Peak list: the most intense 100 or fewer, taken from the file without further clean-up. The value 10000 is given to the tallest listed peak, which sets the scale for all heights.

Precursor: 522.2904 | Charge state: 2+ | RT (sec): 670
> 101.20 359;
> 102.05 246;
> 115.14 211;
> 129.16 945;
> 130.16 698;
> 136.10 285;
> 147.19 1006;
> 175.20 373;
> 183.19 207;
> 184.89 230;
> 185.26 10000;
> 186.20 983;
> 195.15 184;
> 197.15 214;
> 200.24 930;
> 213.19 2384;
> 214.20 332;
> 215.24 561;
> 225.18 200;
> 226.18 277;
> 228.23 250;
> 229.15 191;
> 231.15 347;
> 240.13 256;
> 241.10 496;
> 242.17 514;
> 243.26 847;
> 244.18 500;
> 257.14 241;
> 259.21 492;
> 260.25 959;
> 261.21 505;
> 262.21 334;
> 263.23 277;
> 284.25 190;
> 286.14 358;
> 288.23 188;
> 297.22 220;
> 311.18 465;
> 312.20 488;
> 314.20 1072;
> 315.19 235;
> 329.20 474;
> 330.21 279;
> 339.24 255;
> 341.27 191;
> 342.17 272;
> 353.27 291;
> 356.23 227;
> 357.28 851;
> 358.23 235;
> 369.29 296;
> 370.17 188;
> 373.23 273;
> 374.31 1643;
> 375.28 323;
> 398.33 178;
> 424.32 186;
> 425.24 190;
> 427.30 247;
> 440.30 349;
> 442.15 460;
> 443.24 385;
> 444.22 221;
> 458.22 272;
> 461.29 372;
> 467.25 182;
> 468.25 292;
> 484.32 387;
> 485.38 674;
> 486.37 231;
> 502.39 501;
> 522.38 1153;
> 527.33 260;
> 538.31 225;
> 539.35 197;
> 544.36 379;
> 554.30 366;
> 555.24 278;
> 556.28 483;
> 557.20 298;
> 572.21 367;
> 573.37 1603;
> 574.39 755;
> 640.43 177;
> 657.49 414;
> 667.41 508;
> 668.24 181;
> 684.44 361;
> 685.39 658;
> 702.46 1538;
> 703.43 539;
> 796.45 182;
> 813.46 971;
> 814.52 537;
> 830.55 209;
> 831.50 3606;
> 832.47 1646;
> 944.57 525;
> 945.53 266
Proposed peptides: {"VIEEAQNLK": 0.99}
Calculated monoisotopic mass: 1042.5659 Da
Precursor mass error: +0.4 ppm
Protein match: Hexamerin 70c (Hex70c, A0A8U1C2Y4)
Residues: 175-183
Measured neutral mass: 1042.566 Da
Cleavage: one end was not made by the enzyme
Order not shown by the fragments: none
Fragment assignments:
y1	147.19
y2	260.25
y3	374.31
y4	502.39
y5	573.37
y6	702.46
y7	831.50
y8	944.57
b2	213.19
b3	342.17
y1-H2O	129.16
y2-NH3	243.26
y3-NH3	357.28
y4-NH3	485.38
y6-H2O	684.44
y6-NH3	685.39
y7-H2O	813.46
a2	185.26
a3	314.20
y3-NH3 13C	358.23
y3 13C	375.28
y4-NH3 13C	486.37
y5 13C	574.39
y6 13C	703.43
y7 13C	832.47
y8 13C	945.53

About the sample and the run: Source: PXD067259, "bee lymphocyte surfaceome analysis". The sample analysed here came from Apis mellifera. The sample: material: hemocytes; extract: cell-surface tryptic shaving peptides. The proteins had been digested by trypsin. Fragmentation by HCD; spectra measured on Orbitrap Exploris 240. Fragment m/z values are accurate only to about 0.5.